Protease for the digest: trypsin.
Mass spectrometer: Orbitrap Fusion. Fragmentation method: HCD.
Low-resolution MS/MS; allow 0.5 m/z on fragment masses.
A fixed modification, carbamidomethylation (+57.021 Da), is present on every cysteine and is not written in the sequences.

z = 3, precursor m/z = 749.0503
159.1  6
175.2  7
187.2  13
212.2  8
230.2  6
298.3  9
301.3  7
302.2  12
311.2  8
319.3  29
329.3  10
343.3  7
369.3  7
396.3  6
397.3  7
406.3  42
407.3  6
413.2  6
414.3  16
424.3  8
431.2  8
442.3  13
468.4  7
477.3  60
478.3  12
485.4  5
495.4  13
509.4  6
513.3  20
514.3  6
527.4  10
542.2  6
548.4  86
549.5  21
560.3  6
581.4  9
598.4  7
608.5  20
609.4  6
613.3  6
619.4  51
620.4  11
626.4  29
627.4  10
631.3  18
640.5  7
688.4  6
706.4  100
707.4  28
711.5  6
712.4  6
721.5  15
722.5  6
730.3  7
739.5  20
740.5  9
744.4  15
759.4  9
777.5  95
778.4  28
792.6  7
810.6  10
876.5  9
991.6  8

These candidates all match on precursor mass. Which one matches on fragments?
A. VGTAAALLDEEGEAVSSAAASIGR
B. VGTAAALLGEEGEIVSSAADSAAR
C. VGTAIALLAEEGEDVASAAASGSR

Final answer: C, VGTAIALLAEEGEDVASAAASGSR.

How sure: near certain, 99%
Ions assigned:
  175.2 y1
  319.3 y3
  406.3 y4
  477.3 y5
  548.4 y6
  619.4 y7
  706.4 y8
  777.5 y9
  876.5 y10
  991.6 y11
  329.3 b4
  442.3 b5
  513.3 b6
  626.4 b7
  739.5 b8
  302.2 y3-NH3
  688.4 y8-H2O
  759.4 y9-H2O
  311.2 b4-H2O
  424.3 b5-H2O
  495.4 b6-H2O
  608.5 b7-H2O
  721.5 b8-H2O
  792.6 b9-H2O
  230.2 a3
  414.3 a5
  485.4 a6
  598.4 a7
  810.6 b9 or y17(2+)
  407.3 y4 iso1
  478.3 y5 iso1
  514.3 b6 iso1
  549.5 y6 iso1
  609.4 b7-H2O iso1
  620.4 y7 iso1
  627.4 b7 iso1
  707.4 y8 iso1
  722.5 b8-H2O iso1
  740.5 b8 iso1
  778.4 y9 iso1